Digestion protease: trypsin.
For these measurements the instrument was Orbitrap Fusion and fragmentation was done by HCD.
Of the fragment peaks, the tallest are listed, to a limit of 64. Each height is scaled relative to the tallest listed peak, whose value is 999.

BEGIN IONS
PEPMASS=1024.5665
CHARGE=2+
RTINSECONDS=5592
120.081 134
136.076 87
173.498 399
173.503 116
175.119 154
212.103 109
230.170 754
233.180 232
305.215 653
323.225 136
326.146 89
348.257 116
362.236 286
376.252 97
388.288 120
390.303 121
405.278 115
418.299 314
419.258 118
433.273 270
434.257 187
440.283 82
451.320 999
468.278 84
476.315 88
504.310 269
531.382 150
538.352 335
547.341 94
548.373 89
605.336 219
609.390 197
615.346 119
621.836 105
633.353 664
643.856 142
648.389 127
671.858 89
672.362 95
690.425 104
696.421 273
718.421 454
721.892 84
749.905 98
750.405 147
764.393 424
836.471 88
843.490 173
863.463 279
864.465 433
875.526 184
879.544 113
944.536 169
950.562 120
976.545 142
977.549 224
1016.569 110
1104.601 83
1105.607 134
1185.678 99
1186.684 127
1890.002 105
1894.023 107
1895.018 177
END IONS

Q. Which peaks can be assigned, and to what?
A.
mz,ion
451.320,y1
538.352,y2
609.390,y3
696.421,y4
843.490,y5
944.536,y6
1185.678,y8
362.236,b1
433.273,b2
504.310,b3
633.353,b4
764.393,b5
863.463,b6
976.545,b7
1104.601,b8
615.346,b4-H2O
405.278,a2
476.315,a3
120.081,immonium F
305.215,tag ion
1186.684,y8 M+1

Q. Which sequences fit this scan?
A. [+304.2071]-GAAEMVLQTFSASK[+304.2071]
Certainty: 0.99
Competing matches: nothing close

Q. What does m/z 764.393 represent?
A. At m/z 764.393: b5, corresponding to the first 5 residues (GAAEM), charge 1+.

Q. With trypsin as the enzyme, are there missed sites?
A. None present.

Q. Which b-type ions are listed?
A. b1, b2, b3, b4, b5, b6, b7 and b8.

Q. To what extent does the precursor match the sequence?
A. m/z (calc) = 1024.5707; error = -4.1 ppm.